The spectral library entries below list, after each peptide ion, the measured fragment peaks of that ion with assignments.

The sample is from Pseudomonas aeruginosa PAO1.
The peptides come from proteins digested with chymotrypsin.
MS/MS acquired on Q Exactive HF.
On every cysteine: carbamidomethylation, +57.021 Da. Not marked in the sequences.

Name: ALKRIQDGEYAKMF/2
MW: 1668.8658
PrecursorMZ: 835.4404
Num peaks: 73
102.055 15 immonium E
104.053 70 immonium M
110.072 14
115.086 11
120.081 45 immonium F
129.102 999
136.075 157 immonium Y
155.081 22
157.134 85 a(2)
158.092 12
166.086 37 y(1)
182.081 13
185.128 37 b(2)
195.487 12
200.139 170 int. AK
207.113 20 int. YA-CO
209.102 28
215.122 17
222.983 15
225.106 19
229.102 12
229.154 14
235.107 22 int. YA
244.091 15 int. QD
254.151 11
259.107 10
260.142 20 int. KM
285.157 10
297.126 32 y(2)
302.100 16 int. DGE
329.512 10
331.179 17 int. AKM
338.405 11
350.134 11 int. GEY
375.133 20
425.221 60 y(3)
427.228 26
469.326 35 b(4)
492.291 28
496.257 18 y(4)
497.273 26 b(9)-H2O++
519.795 12
565.379 11 b(5)-NH3
578.804 17 b(10)-H2O++
587.818 69 b(10)++
609.331 21
624.333 16
687.364 25
710.464 30 b(6)
744.886 40
755.353 27
825.350 12
825.493 225 b(7)
882.520 16 b(8)
983.556 30 a(9)
988.548 17
1011.558 265 b(9)
1030.533 24
1129.587 22
1146.626 207 a(10)
1174.625 92 b(10)
1175.614 42
1217.660 330 a(11)
1244.602 17
1245.656 418 b(11)
1262.686 73
1263.708 21
1264.689 24
1373.748 30 b(12)
1375.750 22
1428.797 44
1486.779 160 b(13)-H2O
1504.783 161 b(13)
Confidence in the match: 0.99

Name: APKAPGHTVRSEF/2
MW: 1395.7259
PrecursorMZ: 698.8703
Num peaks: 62
110.071 34 immonium H
115.086 21
120.081 11 immonium F
129.102 257
136.076 13
141.102 163 a(2)
149.044 12
151.086 11 b(2)-H2O
155.081 17 int. PG
155.118 38
158.093 12
166.086 15 y(1)
167.055 48
169.097 124 b(2)
182.129 36
183.150 11
186.125 20
198.087 13
199.108 16
200.139 54 int. KA
210.124 19
221.085 21
225.042 69
226.155 233 int. PK
228.134 49
229.155 56
239.094 85
262.154 16
279.181 86 b(3)-H2O
292.138 17 int. PGH
295.104 18
297.192 185 b(3)
299.062 52
299.172 10
313.113 15
323.206 11
340.233 21 a(4)
350.218 73 b(4)-H2O
368.229 289 b(4)
429.215 11 y(7)-H2O++
453.143 11
474.243 10
506.752 12
630.173 19
631.331 15
637.326 26 y(5)
648.352 18 int. PGHTVR
738.377 57 y(6)
864.430 25
866.480 12
875.439 61 y(7)
882.442 39
932.458 62 y(8)
987.662 16
997.594 14
1011.502 70 y(9)-H2O
1012.479 39 y(9)-NH3
1029.510 999 y(9)
1082.533 20 y(10)-H2O
1100.547 313 y(10)
1228.643 83 y(11)
1325.695 72 y(12)
Confidence in the match: 0.99

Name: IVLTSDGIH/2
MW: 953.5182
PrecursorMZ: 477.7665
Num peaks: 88
101.071 15
110.071 312 immonium H
120.081 34
129.102 125
133.061 20
136.076 25
145.060 49 int. DG-CO
156.077 999 y(1)
157.133 23
162.055 31
166.086 20
173.055 174 int. DG
185.130 29
185.164 896 a(2)
187.144 48 int. LT-CO
188.070 41
190.049 73
197.128 23 int. LT-H2O
198.087 27
199.071 48
211.118 17
213.160 321 b(2)
215.139 62 int. LT
216.097 33
218.044 32
221.091 19
225.042 14
226.082 15
235.070 50
240.135 17
244.092 28
251.150 13 y(2)-H2O
255.207 13
257.124 20
260.086 41 int. SDG
260.196 11
266.160 11
269.160 57 y(2)
277.118 35
283.199 18
283.237 26
284.159 17
286.104 14 int. TSD-H2O
286.139 15 int. DGI
291.143 12
294.156 11
299.063 13
304.113 11 int. TSD
306.107 15
311.181 36
317.174 22
326.183 129 y(3)
327.167 15
343.124 33
345.176 26
361.135 82 int. TSDG
366.225 13
371.119 13
373.173 18 int. SDGI
375.180 19
397.203 21
399.185 11
414.227 239
428.214 17
429.196 10
438.198 17
441.209 55 y(4)
446.222 64
456.208 49
474.218 48
510.232 17 y(5)-H2O
515.282 15
528.242 108 y(5)
541.298 12
542.289 13
551.283 11
559.307 30
569.293 20
582.336 10
587.309 12
611.278 21 y(6)-H2O
629.287 125 y(6)
639.270 17
710.384 10
724.360 37 y(7)-H2O
735.472 25
742.371 112 y(7)
841.438 15 y(8)
Confidence in the match: 0.99

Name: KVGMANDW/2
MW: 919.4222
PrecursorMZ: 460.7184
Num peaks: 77
101.106 33 a(1)
104.053 70 immonium M
110.071 12
113.071 49
129.102 468
130.065 198
132.081 71
141.102 21
143.045 16
144.081 21
146.060 136
155.118 23
159.092 481 immonium W
161.074 74
175.090 16
183.149 83
187.087 25 y(1)-H2O
188.070 999
189.071 81
200.175 46 a(2)
202.082 13
205.097 205 y(1)
210.160 43 b(2)-H2O
211.144 24 b(2)-NH3
215.085 10
215.121 26
228.170 32 b(2)
230.077 53
235.123 15
243.076 15
260.105 62 int. GMA
268.165 18 b(3)-NH3
271.212 14
274.118 46
281.124 15
283.104 15
284.090 29
285.191 26 b(3)
288.137 30 int. VGM
301.114 75 int. AND
302.114 26 y(2)-H2O
320.123 83 y(2)
328.233 12
339.112 25
340.233 33
341.109 13
353.124 13
359.174 15 int. VGMA
368.228 16
371.167 52
374.149 20 int. GMAN
381.118 28
388.237 22 a(4)
399.129 13
405.161 23
410.717 18
411.271 18
416.230 36 b(4)
424.160 25
432.156 15 int. MAND
440.193 11
442.174 58
452.154 22
470.168 14
472.150 17
487.268 43 b(5)
489.176 35
556.290 15
566.276 12
569.165 51
571.219 13
584.285 37 b(6)-NH3
601.313 17 b(6)
630.234 32
644.346 15
699.316 21 b(7)-NH3
716.339 76 b(7)
Confidence in the match: 0.99

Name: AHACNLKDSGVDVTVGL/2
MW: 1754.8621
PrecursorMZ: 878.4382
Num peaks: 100
110.071 148 immonium H
129.102 162
132.102 59 y(1)
136.086 63
155.118 58
157.097 118
159.077 41
159.091 49
166.061 85
173.128 344
175.107 117
181.108 151 a(2)
183.113 53
185.092 208
187.108 109
188.070 100
189.123 123 y(2)
192.077 203
201.123 248
203.103 147
205.096 202
209.103 999 b(2)
210.025 776
212.021 906
214.036 172
215.102 68
229.154 168
242.077 44 int. DSG-H2O
242.113 121
244.130 38 int. SGV
258.145 37 int. TVG
260.086 36 int. DSG
260.123 45
262.118 537
268.013 54
270.008 219
272.123 58 int. GVD
280.140 360 b(3)
285.040 134
287.035 641
288.191 54 y(3)
298.141 96 int. DVT-H2O
302.116 79
304.114 37
316.150 44 int. DVT
331.159 39 int. KDS
338.169 52
346.118 36 int. ACN
359.155 128 int. DSGV
363.165 59
384.165 36
386.104 110
402.178 60
413.105 36
414.098 217
428.192 67
440.172 85 b(4)
451.252 986
455.713 49 b(8)++
464.210 73
474.183 65
487.251 38
497.140 92
499.124 40
514.153 62
515.147 290
554.213 76 b(5)
577.273 47 b(11)++
580.173 47
598.180 86
599.268 35
602.273 46
618.790 44
639.301 84 a(6)
662.317 39
667.296 371 b(6)
670.322 42
676.308 50
684.318 90 b(13)++
685.310 104
701.338 43
725.842 100 b(14)-H2O++
739.722 39
795.390 55 b(7)
857.385 116
892.409 60 b(8)-H2O
910.415 44 b(8)
929.427 120
945.442 57
995.268 181
1054.465 48 b(10)
1060.474 93
1125.550 190 a(11)
1136.499 100 b(11)-NH3
1153.532 82 b(11)
1242.579 50
1250.537 86
1268.557 743 b(12)
1367.641 38 b(13)
1468.664 37 b(14)
Confidence in the match: 0.99